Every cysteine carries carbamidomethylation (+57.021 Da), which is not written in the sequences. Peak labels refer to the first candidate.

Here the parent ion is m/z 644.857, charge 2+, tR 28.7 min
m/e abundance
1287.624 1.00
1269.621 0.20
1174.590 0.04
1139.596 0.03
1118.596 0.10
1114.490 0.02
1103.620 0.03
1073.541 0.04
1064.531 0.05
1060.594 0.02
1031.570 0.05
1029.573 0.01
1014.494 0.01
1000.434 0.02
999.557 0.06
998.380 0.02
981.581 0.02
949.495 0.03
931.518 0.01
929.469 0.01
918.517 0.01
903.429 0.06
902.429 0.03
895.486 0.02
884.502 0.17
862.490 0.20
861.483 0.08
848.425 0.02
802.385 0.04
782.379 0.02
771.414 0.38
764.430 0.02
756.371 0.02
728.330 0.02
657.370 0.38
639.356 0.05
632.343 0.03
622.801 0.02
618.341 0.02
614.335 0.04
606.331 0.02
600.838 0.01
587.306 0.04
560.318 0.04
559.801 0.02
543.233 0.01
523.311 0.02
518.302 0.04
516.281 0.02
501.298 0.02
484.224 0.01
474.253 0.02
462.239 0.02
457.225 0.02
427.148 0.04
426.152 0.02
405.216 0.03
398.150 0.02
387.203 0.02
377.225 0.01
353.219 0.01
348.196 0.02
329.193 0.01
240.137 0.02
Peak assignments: y7 771.414, y6 657.370, y8 884.502, y10 1118.596, y9 1031.570, y6-H2O 639.356, y5 560.318, b5 518.302, b6-H2O 614.335, b6 632.343, b4 405.216, y9²⁺ 516.281, internal-SFL 348.196, y10²⁺ 559.801, b4-H2O 387.203, internal-SFLN 462.239, b3-H2O 240.137, y6²⁺ 329.193
Rank 1: AVSFLNPTLNGR
Assignment confidence: 0.99
Chemical formula: C57H93N17O17
Theoretical neutral mass: 1287.6935 Da
Bonds covered: 6 of 11
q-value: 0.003
Peptide ends: one end was not made by the enzyme

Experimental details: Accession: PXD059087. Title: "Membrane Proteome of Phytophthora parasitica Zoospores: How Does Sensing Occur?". Sample source (organism): Phytophthora nicotianae. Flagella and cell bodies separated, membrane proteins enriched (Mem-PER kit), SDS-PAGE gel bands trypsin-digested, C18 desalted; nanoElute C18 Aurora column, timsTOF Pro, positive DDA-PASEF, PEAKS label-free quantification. The sample: material: zoospore flagella membrane fraction; time: zoospore stage; medium: V8 liquid medium, then 2% water agar for 7 days, zoospores released in water; extract: membrane-enriched (Mem-PER), SDS-PAGE gel band in-gel tryptic digest. The protease here was trypsin. Mass spectrometer used: timsTOF Pro.